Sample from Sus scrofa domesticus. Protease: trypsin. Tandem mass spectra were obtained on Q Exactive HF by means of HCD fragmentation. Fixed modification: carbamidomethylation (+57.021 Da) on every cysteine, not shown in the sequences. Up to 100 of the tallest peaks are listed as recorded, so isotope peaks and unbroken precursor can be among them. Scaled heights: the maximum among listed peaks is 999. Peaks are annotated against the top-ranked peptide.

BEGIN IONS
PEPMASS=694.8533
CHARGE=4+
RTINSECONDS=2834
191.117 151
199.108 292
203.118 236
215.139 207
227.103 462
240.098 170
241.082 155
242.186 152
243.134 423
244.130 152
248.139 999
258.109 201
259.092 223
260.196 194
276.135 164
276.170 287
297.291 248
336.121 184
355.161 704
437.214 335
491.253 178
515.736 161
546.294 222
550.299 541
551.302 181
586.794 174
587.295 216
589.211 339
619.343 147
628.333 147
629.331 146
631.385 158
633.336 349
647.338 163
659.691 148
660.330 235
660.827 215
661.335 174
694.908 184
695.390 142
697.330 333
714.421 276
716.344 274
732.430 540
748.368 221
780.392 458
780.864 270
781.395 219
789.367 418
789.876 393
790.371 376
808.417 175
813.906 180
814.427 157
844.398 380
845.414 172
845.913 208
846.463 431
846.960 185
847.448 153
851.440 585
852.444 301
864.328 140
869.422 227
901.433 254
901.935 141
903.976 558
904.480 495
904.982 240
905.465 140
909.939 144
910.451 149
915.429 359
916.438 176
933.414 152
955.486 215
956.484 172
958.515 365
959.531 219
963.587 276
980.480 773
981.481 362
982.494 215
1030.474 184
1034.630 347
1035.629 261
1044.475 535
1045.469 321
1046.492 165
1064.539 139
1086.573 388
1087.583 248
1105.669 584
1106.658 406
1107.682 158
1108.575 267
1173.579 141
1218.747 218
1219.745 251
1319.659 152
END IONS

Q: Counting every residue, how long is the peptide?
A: Residues: 22.

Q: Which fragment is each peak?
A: b_2 at 242.186, internal PEQ at 355.161, y_3 at 437.214, internal IEFT at 491.253, y_4 at 550.299, y_4+i at 551.302, y_9^2 at 586.794, y_9^2+i at 587.295, b_5 at 631.385, y_5-CH4SO at 633.336, y_10^2 at 660.330, y_10^2+i at 660.827, y_5 at 697.330, b_6-H2O at 714.421, y_11-NH3^2 at 716.344, b_6 at 732.430, y_12-NH3^2 at 780.864, y_12^2 at 789.367, y_13-CH4SO^2 at 813.906, y_6 at 844.398, y_13^2 at 845.913, y_7-CH4SO at 851.440, y_7-CH4SO+i at 852.444, y_14-NH3^2 at 901.433, y_14-NH3^2+i at 901.935, y_14^2 at 909.939, y_7 at 915.429, y_7+i at 916.438, b_8 at 958.515, y_8-CH4SO at 980.480, y_8-CH4SO+i at 981.481, y_8 at 1044.475, b_9 at 1086.573, b_9+i at 1087.583, y_9-CH4SO at 1108.575, y_10 at 1319.659

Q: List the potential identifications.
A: IKIEFTPEQIEEFKEAFM[Oxidation]LFDR
Assignment confidence: 99%